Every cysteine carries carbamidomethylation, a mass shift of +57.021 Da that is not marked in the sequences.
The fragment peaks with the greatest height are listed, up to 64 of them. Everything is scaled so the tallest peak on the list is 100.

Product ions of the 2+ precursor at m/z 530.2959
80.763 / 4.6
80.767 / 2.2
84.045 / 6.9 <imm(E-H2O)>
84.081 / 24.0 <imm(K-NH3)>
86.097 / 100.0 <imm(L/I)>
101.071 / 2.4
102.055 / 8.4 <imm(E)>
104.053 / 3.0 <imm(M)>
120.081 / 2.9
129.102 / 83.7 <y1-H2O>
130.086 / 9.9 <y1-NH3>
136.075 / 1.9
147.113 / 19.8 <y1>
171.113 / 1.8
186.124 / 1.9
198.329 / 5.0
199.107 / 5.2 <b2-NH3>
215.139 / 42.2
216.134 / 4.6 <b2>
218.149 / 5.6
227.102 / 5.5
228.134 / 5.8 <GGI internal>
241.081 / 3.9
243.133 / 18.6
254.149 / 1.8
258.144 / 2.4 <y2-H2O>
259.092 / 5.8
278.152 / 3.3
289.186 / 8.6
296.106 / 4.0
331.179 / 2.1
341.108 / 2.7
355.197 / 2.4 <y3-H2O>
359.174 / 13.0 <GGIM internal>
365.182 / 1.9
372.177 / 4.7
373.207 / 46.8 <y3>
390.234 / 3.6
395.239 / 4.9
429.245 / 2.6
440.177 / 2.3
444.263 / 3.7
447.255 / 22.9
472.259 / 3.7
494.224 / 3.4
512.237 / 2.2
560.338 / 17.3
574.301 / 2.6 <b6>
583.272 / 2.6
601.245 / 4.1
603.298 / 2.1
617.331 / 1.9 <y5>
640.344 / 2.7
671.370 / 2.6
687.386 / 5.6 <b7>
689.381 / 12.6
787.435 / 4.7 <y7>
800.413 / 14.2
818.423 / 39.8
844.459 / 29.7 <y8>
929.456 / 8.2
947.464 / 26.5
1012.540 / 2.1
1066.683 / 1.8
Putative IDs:
- SKGGIMIPEK (confidence 0.99)
Modified residues: none
Chemical formula: C46H82N12O14S
Calculated mass: 1058.5794 Da
Precursor mass error: -2.0 ppm
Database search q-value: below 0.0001
Protein match: 10 kDa heat shock protein, mitochondrial (G4VML2)
Residues: 27-36
Taxon: Schistosoma mansoni
Neutral mass: 1058.577 Da
Residues whose order the peaks leave open: S1-K2, G4-I5, P8-E9
Likely also present: IEEELGTAAK, charge 2, m/z 530.78; its peaks: 218.149 (y2); 243.133 (b2); 289.186 (y3); 372.177 (b3); 390.234 (y4); 447.255 (y5); 560.338 (y6); 689.381 (y7); 818.423 (y8); 947.464 (y9)

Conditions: organism=Schistosoma mansoni. Proteins were subjected to digestion with trypsin. The instrument was Q Exactive HF.